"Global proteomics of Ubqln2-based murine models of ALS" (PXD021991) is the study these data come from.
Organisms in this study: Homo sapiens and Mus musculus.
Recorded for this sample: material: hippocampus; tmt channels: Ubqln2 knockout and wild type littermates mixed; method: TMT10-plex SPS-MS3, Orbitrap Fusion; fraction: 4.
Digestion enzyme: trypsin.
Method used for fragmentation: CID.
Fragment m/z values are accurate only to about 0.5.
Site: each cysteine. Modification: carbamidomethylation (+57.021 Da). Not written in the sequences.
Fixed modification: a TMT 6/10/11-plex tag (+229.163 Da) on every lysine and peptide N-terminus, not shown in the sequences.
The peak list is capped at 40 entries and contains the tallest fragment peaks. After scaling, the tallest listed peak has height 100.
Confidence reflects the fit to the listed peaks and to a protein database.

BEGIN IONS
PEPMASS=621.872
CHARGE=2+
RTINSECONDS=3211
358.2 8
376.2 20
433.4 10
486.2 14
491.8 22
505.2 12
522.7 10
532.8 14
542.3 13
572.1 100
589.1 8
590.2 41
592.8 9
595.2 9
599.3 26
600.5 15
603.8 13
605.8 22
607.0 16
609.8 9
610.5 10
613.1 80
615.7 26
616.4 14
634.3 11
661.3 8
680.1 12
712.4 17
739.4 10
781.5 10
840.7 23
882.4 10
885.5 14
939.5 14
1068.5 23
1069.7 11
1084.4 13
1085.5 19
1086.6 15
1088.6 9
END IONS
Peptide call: QQLIQVER
Assignment confidence: 99%
Competing matches: n/a
Chemical formula: C51[13C]4H96N15[15N]O16
Explained intensity: 28%
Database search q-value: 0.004
Source protein: Protein bicaudal D homolog 1 (Bicd1, Q8BR07)
Location: 331-338
Species: Mus musculus
Observed mass: 1241.729 Da
Order not fixed by the main ion series: Q5-V6
Assigned peaks: 358.2 -> b1, 486.2 -> b2, 599.3 -> b3, 613.1 -> precursor-H2O 2+, 712.4 -> b4, 739.4 -> y6-H2O, 885.5 -> y7, 939.5 -> b6, 1068.5 -> b7